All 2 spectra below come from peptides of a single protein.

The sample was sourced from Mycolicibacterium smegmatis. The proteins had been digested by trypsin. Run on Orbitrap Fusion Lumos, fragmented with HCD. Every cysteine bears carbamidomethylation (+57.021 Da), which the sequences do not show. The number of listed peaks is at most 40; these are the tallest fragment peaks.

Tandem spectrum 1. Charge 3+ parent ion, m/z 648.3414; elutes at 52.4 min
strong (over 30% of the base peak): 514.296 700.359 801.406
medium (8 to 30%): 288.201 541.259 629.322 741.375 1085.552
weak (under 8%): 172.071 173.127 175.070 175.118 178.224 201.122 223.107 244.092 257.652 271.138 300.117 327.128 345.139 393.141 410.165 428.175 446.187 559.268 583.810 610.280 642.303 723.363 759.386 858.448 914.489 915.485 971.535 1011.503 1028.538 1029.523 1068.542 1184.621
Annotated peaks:
514.296  y4
801.406  y7
700.359  y6
629.322  y5
288.201  y2
741.375  b8-18
541.259  b6-18
1085.552  y10
257.652  y4^2
345.139  b4
428.175  b5-18
915.485  y8 iso1
914.489  y8
271.138  int. VGN
446.187  b5
759.386  b8
201.122  int. TV
1011.503  b11-18
175.118  y1
1029.523  b11
173.127  int. TV-28
244.092  b3
327.128  b4-18
559.268  b6
172.071  int. GN
583.810  y11-18^2
1028.538  y9
1184.621  y11
642.303  b7-18
858.448  b9
Leading candidate: AGDTTITVVGNLTADPELR
Probability: 0.99

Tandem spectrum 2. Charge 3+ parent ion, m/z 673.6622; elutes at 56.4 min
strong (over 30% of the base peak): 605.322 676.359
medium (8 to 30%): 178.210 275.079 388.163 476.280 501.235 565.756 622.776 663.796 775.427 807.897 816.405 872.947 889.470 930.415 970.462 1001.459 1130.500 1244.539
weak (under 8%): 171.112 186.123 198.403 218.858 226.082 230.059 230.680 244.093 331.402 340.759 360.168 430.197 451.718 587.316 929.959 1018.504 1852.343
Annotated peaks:
676.359  y6
605.322  y5
476.280  y4
816.405  y14^2
889.470  y8
275.079  b2
1130.500  b9
775.427  y7
872.947  y15^2
622.776  b10^2
1001.459  b8
388.163  b3
930.415  b7
1244.539  b10
807.897  y14-17^2
501.235  b8^2
565.756  b9^2
663.796  b11-17^2
1018.504  y9
430.197  b6^2
360.168  a3
587.316  y5-18
929.959  y16^2
244.093  int. EN
226.082  int. EN-18
186.123  y3-18^2
171.112  int. VA
Leading candidate: CNIWREAAENVAESLTR
Probability: 0.99

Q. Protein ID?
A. Single-stranded DNA-binding protein (ssb, Q9AFI5).

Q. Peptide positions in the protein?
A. AGDTTITVVGNLTADPELR (2-20), CNIWREAAENVAESLTR (57-73).

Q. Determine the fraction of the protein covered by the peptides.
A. Covered residues: 36/165 (22%).